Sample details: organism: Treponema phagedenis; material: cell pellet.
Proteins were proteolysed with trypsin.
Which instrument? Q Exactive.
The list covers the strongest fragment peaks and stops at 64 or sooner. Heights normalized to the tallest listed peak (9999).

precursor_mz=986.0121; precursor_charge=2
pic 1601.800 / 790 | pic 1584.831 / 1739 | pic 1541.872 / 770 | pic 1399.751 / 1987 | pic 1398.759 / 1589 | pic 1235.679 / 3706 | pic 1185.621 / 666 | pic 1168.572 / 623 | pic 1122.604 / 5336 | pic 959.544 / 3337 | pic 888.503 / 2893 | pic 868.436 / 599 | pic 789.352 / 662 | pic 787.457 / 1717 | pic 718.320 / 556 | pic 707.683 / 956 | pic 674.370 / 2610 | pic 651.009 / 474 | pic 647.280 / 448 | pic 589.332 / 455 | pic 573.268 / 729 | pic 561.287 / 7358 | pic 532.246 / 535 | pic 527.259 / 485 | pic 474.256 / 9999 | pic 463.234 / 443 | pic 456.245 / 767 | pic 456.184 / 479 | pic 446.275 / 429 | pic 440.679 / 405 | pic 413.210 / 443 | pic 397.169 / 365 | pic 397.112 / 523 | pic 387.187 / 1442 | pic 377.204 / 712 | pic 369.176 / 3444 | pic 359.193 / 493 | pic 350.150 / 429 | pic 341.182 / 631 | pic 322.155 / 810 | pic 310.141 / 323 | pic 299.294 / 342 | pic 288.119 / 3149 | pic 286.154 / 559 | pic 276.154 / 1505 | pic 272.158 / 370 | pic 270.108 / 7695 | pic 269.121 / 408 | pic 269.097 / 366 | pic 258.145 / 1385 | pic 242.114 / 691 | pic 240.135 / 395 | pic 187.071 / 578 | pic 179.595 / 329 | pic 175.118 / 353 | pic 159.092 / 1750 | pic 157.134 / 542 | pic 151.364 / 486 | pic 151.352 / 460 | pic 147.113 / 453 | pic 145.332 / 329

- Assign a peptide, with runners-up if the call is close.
  1. DATVWYLYATLLSPTEK (prob. 0.99)

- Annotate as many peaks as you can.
  y1: 147.11
y2: 276.15
y3: 377.20
y4: 474.26
y5: 561.29
y6: 674.37
y7: 787.46
y8: 888.50
y9: 959.54
y10: 1122.60
y11: 1235.68
y12: 1398.76
y13: 1584.83
b2: 187.07
b3: 288.12
b4: 387.19
b5: 573.27
y2-H2O: 258.15
y3-H2O: 359.19
y4-H2O: 456.25
b3-H2O: 270.11
b4-H2O: 369.18
b6-H2O: 718.32
ATV internal: 272.16
VW internal: 286.15
WY-CO internal: 322.16
WY internal: 350.15
WYL internal: 463.23
W immonium: 159.09
y12 13C: 1399.75

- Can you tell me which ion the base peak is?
  Identity of m/z 474.256: y4 - the last 4 residues (PTEK), charge 1+.

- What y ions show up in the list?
  y1, y2, y3, y4, y5, y6, y7, y8, y9, y10, y11, y12 and y13.